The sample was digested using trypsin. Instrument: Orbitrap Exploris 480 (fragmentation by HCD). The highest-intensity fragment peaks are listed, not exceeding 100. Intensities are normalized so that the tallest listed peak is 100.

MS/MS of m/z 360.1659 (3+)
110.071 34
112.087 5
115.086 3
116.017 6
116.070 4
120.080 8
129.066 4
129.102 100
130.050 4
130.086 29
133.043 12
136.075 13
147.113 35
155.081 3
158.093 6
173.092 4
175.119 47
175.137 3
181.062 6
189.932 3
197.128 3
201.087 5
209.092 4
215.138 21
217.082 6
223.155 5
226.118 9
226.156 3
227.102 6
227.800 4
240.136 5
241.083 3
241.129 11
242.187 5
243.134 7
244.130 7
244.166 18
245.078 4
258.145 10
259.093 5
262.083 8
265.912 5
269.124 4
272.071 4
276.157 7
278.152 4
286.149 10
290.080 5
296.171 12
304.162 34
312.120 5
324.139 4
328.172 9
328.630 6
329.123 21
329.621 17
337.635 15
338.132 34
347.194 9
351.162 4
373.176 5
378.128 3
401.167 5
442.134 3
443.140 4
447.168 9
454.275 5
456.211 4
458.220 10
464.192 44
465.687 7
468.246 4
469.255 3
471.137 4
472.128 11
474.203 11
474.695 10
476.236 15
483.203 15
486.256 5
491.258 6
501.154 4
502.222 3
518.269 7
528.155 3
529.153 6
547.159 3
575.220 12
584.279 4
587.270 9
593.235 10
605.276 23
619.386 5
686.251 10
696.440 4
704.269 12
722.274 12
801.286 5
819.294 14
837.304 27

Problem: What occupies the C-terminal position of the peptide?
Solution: That is arginine (R).

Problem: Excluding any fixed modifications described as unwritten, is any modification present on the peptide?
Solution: Yes, carbamidomethylation on C6.

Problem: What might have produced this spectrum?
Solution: LKDEEC(+57.02)ER 0.99

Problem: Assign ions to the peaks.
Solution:
mz,ion
175.119,y1
464.192,y3
304.162,y2
837.304,y6
483.203,y7++
819.294,y6-H2O
575.220,y4-H2O
133.043,Imm-C(cam)
722.274,y5
704.269,y5-H2O
286.149,y2-H2O
474.695,y7-NH3++
593.235,y4
447.168,y3-NH3
158.093,y1-NH3
112.087,Imm-R-NH3
242.187,b2
486.256,b4
468.246,b4-H2O